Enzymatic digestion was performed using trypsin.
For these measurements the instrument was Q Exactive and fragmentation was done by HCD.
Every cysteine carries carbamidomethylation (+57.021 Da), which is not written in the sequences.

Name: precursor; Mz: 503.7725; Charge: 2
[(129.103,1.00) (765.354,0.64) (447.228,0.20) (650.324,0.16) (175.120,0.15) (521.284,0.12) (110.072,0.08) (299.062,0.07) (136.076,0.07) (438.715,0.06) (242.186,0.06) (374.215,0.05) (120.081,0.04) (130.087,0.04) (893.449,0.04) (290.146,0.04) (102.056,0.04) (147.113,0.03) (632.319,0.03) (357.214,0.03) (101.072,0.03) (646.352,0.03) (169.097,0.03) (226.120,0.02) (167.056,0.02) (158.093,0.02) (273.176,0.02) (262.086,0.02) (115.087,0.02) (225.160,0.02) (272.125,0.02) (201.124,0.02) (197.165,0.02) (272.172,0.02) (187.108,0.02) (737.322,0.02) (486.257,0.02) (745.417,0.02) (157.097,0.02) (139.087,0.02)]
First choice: LKDEFAQR (confidence 0.99)
Modifications: none | Calculated mass: 1005.5243 Da | Backbone bonds with an ion: 6 of 7 | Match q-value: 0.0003 | Observed mass: 1005.530 Da | Residues whose order the peaks leave open: A6-Q7
Annotated peaks:
- y1, 175.120
- y3, 374.215
- y4, 521.284
- y5, 650.324
- y6, 765.354
- y7, 893.449
- y7^2, 447.228
- b2, 242.186
- b3, 357.214
- b4, 486.257
- y1-NH3, 158.093
- y5-H2O, 632.319
- y7-NH3^2, 438.715
- b2-NH3, 225.160
- immonium Q, 101.072
- immonium E, 102.056
- immonium F, 120.081